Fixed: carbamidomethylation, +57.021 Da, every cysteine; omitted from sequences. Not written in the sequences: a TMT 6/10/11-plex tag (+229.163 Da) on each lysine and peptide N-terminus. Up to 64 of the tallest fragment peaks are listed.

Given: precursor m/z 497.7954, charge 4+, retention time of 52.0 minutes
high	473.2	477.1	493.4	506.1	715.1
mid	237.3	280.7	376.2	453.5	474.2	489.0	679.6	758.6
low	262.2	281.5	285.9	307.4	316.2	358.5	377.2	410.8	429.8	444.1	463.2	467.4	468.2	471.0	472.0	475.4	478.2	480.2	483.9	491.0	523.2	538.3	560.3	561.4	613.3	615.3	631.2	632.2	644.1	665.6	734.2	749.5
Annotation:
376.2  y1 +K
473.2  y2 +P
237.3  y2^2
560.3  y3 +S
280.7  y3^2
631.2  y4 +A
444.1  y7^2 +QGA
615.3  b7^2
644.1  b8^2 +G
679.6  b9^2 +A
453.5  b9^3
715.1  b10^2 +A
477.1  b10^3
758.6  b11^2 +S
506.1  b11^3
749.5  b11-H2O^2
493.4  prec-H2O^4
377.2  y1+i
474.2  y2+i
561.4  y3+i
632.2  y4+i
Match: RRPWYIQGAASPK
Match confidence: 98%
Other candidates: -
Modifications: only the fixed ones
Chemical formula: C86[13C]8H148N24[15N]2O21
Backbone bonds with an ion: 7 of 12
Protein's organism: Mus musculus
Precursor neutral mass: 1987.152 Da
Order not shown by the fragments: R1-I6

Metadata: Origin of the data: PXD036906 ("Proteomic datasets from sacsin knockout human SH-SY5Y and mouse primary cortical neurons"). The sample comes from Mus musculus. The enzyme used for digestion was trypsin. Fragmentation = CID. Expect fragment mass errors of up to 0.5 m/z.